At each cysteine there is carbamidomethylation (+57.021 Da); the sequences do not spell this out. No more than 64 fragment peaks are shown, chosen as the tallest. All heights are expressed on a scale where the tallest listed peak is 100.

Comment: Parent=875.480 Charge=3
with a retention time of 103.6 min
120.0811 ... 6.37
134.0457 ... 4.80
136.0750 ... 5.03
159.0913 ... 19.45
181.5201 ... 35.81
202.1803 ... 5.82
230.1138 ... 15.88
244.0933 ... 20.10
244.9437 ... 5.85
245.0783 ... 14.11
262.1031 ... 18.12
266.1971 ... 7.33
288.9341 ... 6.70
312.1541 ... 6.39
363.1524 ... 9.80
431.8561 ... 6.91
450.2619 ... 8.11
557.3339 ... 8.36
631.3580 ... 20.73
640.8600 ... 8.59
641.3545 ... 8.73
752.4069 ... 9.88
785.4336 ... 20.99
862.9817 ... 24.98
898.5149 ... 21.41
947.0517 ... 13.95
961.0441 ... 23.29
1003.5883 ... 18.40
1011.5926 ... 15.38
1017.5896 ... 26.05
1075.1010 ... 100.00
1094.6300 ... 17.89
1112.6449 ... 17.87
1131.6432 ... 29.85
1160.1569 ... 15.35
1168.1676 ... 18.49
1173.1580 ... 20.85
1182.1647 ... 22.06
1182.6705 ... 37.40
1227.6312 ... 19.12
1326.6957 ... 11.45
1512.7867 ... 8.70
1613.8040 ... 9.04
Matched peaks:
- 134.0457: y(1) +D
- 262.1031: y(2) +Q
- 363.1524: y(3) +T
- 1227.6312: y(11)
- 1326.6957: y(12) +V
- 1512.7867: y(13) +W
- 631.3580: b(5)
- 785.4336: b(7) +PG
- 898.5149: b(8) +I
- 1011.5926: b(9) +I
- 1112.6449: b(10) +T
- 862.9817: b(15)^2
- 961.0441: b(17)^2 +PV
- 1017.5896: b(18)^2 +I
- 1075.1010: b(19)^2 +D
- 1131.6432: b(20)^2 +L
- 1182.1647: b(21)^2 +T
- 244.0933: y(2)-H2O
- 245.0783: y(2)-NH3
- 1094.6300: b(10)-H2O
- 640.8600: b(11)-H2O^2
- 641.3545: b(11)-NH3^2
- 1173.1580: b(21)-H2O^2
- 230.1138: internal TQ
- 136.0750: imm Y
- 159.0913: imm W
- 1182.6705: b(21)^2 isotope
Top hit: RTPLYPGIITWVGNRPVIDLTQD (confident, 99%)
Modified residues: none
Calculated monoisotopic mass: 2623.4122 Da
Intensity explained: 75%
Precursor neutral mass: 2623.418 Da
Residues whose order the peaks leave open: R1-Y5, P6-G7, G13-R15, P16-V17

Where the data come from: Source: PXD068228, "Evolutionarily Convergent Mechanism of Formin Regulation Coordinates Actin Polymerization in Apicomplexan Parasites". The sample analysed here came from Toxoplasma gondii ME49. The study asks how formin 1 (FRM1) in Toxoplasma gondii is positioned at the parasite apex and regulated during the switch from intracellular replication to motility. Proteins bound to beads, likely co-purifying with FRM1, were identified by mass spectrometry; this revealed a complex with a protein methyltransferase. Proteins were proteolysed with trypsin. Measurements were performed with Orbitrap Eclipse as the instrument.